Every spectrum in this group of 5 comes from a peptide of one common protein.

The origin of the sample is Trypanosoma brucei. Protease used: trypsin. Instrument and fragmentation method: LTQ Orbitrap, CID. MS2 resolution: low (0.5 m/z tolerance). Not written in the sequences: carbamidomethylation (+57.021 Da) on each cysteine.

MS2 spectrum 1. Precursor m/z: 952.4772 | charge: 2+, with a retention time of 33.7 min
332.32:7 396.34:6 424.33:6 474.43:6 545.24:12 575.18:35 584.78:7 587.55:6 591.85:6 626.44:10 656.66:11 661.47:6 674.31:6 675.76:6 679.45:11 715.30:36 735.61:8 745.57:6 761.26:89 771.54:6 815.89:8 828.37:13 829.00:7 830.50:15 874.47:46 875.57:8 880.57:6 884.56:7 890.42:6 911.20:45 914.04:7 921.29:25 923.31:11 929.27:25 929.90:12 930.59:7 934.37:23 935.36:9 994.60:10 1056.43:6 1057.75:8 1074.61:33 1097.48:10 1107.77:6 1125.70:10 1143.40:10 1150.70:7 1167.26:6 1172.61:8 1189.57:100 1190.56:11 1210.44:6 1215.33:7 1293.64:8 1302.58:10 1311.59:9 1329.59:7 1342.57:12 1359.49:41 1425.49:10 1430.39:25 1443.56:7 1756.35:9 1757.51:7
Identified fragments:
332.32 → y3+
575.18 → y5+
761.26 → y6+
874.47 → y7+
1074.61 → y9+
1189.57 → y10+
1302.58 → y11+
1359.49 → y12+
1430.39 → y13+
545.24 → b6+
715.30 → b8+
830.50 → b9+
929.27 → b10+
1143.40 → b12+
1329.59 → b13+
1443.56 → b14+
1056.43 → y9-H2O+
1172.61 → y10-NH3+
1342.57 → y12-NH3+
1125.70 → b12-H2O+
1311.59 → b13-H2O+
1425.49 → b14-H2O+
875.57 → y7+ iso1
1190.56 → y10+ iso1
Best match: VADSTAGIDVTLWNENAK
Certainty: 0.99

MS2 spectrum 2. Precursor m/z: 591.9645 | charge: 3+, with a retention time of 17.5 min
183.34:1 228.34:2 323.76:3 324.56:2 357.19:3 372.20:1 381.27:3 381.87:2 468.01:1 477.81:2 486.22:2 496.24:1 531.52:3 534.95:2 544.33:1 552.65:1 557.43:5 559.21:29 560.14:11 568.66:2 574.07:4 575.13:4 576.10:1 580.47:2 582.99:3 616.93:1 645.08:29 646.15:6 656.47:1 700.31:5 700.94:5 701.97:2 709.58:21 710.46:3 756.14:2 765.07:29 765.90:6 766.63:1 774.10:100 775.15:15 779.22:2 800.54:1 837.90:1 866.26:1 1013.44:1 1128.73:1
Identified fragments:
559.21 → y4+
323.76 → y5++
381.27 → y6++
531.52 → y9++
645.08 → y12++
709.58 → y13++
774.10 → y14++
228.34 → b2+
357.19 → b3+
700.31 → y13-H2O++
765.07 → y14-H2O++
560.14 → y4+ iso1
Best match: VKEEGLGGNEDSERVR
Certainty: 0.99

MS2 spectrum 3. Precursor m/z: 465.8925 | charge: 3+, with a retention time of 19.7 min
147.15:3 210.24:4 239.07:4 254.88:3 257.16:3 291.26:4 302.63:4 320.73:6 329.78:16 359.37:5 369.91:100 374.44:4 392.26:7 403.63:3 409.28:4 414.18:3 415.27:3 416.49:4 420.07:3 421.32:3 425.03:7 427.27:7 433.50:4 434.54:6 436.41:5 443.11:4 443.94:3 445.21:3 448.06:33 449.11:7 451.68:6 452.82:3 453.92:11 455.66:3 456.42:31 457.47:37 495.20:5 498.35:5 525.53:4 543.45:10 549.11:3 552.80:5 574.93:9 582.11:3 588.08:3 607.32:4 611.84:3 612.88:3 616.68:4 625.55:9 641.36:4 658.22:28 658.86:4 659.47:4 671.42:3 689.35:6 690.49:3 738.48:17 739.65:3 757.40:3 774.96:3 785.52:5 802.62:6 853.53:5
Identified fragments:
147.15 → y1+
738.48 → y6+
369.91 → y6++
853.53 → y7+
414.18 → b3+
543.45 → b4+
658.22 → b5+
329.78 → b5++
574.93 → b9++
625.55 → b10++
739.65 → y6+ iso1
Best match: RQEEDPM[+15.9949]FVTK
Certainty: 0.99

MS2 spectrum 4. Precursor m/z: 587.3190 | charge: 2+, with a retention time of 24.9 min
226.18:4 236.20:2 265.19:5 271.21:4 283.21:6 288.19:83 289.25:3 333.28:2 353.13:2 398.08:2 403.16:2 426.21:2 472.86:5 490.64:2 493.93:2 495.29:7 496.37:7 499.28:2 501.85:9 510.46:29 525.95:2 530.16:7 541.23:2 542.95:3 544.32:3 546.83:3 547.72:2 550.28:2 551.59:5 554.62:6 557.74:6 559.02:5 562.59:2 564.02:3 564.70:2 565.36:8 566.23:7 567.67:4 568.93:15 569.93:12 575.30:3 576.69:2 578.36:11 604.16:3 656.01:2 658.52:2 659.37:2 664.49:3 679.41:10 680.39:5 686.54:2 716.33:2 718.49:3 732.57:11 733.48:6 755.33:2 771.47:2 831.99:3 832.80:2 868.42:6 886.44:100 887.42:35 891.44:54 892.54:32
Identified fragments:
288.19 → y2+
403.16 → y3+
679.41 → y5+
891.44 → y7+
510.46 → y8++
283.21 → b3+
495.29 → b5+
771.47 → b7+
886.44 → b8+
271.21 → y2-NH3+
499.28 → y4-NH3+
265.19 → b3-H2O+
868.42 → b8-H2O+
578.36 → parent-H2O++
680.39 → y5+ iso1
887.42 → b8+ iso1
892.54 → y7+ iso1
Best match: GPKPDYIDLR
Certainty: 0.99

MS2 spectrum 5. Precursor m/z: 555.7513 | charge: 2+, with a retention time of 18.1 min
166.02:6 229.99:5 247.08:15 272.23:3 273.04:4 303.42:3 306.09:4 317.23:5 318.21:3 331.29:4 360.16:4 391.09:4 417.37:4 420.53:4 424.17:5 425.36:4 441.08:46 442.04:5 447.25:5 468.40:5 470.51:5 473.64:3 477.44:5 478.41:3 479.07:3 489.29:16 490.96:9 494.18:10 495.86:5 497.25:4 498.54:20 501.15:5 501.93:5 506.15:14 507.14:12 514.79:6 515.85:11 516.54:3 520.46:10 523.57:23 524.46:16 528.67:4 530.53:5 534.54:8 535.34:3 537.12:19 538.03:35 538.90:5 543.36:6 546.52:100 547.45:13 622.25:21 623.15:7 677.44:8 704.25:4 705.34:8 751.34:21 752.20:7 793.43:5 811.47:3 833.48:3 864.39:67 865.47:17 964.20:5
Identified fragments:
494.18 → y4+
622.25 → y6+
751.34 → y7+
864.39 → y8+
506.15 → y9++
247.08 → b2+
360.16 → b3+
489.29 → b4+
272.23 → y2-H2O+
273.04 → y2-NH3+
546.52 → parent-H2O++
623.15 → y6+ iso1
752.20 → y7+ iso1
865.47 → y8+ iso1
Best match: VM[+15.9949]LEGAM[+15.9949]GDR
Certainty: 0.99

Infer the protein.
Replication protein A subunit (Tb11.01.0870, Q384B5).

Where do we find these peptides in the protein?
VADSTAGIDVTLWNENAK (176-193), GPKPDYIDLR (287-296), VMLEGAMGDR (319-328), RQEEDPMFVTK (380-390), VKEEGLGGNEDSERVR (406-421).

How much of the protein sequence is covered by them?
A total of 65 of 463 residues (14%).